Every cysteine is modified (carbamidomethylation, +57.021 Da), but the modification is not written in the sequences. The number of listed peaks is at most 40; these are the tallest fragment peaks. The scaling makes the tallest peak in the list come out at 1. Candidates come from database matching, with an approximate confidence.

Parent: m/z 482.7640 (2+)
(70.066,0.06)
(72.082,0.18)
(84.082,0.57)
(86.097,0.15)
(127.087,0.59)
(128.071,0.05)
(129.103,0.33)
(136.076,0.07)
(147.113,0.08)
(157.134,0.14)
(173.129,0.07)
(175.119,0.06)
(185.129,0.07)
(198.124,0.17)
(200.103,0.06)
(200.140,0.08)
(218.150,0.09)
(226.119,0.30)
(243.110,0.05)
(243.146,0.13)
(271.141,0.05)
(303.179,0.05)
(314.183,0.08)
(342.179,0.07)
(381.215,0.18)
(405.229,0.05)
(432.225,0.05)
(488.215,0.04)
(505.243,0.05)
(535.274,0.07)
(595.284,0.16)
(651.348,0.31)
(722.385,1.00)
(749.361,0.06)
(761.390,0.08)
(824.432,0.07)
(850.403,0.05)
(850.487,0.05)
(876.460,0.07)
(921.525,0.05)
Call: AK(carb)AGNVYAK (confidence 80%); alternatively (carb)-AKAGNVYAK (confidence 5%)
Too few site-determining ions to place the modification firmly.
Fragment annotation (first sequence):
imm V	72.08
imm K-NH3	84.08
y1-H2O	129.10
imm Y	136.08
y1	147.11
y2-H2O	200.14
y2	218.15
b2-NH3	226.12
int AGN	243.11
b2	243.15
int GNV	271.14
b3	314.18
int AGNV	342.18
y3	381.22
y6	651.35
y7	722.39
y8-NH3	876.46

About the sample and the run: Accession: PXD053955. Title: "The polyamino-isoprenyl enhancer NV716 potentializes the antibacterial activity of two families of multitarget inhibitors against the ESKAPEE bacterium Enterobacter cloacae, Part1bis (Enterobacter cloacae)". Sample source (organism): Enterobacter cloacae. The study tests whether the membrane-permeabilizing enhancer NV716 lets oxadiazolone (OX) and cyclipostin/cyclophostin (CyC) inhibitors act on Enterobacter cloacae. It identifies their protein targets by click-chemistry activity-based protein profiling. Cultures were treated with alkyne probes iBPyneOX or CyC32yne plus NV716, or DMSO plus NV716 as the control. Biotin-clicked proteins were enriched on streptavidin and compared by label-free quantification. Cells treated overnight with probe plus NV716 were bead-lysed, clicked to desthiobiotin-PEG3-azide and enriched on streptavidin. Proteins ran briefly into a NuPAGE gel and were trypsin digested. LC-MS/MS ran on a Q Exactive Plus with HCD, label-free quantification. Experimental condition: strain: ATCC 23355; material: cell lysate; extract: streptavidin enrichment of click-labelled proteins. Digestion: trypsin. Acquired on Q Exactive Plus. The software merged each recognised isotope cluster into one peak at charge 1.